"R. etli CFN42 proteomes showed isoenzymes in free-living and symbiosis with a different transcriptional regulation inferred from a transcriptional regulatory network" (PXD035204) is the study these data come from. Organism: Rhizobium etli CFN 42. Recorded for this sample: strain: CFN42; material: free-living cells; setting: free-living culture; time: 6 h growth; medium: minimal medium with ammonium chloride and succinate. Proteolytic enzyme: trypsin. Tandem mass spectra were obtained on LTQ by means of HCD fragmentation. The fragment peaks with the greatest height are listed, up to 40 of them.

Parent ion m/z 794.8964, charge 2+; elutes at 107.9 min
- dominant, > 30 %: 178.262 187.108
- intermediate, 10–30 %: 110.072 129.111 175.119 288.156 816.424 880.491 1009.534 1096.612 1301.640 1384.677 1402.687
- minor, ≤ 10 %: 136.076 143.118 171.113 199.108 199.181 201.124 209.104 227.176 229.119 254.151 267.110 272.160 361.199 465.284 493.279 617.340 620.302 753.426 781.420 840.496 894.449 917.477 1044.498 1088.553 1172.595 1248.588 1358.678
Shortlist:
1. GITISTAHVEYETPA (99%)
Modifications: none
Elemental formula: C70H109N17O25
Precursor mass error: +0.1 ppm
Explained intensity: 58%
Bond coverage: 8 of 14
Measured neutral mass: 1587.778 Da
Peak labels: 110.072 is H immonium; 136.076 is Y immonium; 143.118 is a2; 171.113 is b2; 187.108 is y2; 199.108 is int. TP; 201.124 is int. IS; 209.104 is int. AH; 229.119 is int. VE; 254.151 is b3-H2O; 272.160 is b3; 288.156 is y3; 753.426 is a8; 781.420 is b8; 880.491 is b9; 1009.534 is b10; 1172.595 is b11; 1301.640 is b12; 1384.677 is b13-H2O; 1402.687 is b13